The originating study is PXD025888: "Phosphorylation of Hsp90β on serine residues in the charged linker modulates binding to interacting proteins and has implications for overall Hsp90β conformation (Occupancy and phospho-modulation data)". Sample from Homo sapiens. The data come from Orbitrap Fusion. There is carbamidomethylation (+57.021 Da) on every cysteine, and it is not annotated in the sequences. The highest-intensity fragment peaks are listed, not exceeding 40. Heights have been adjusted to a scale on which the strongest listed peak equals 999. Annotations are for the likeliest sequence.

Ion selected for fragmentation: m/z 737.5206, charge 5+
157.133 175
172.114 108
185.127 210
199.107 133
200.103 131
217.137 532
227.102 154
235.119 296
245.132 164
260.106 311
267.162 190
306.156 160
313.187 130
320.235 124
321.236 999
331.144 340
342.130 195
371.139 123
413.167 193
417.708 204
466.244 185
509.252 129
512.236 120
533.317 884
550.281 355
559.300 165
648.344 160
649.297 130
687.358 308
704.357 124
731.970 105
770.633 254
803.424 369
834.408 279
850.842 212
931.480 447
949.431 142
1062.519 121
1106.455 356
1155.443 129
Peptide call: unknown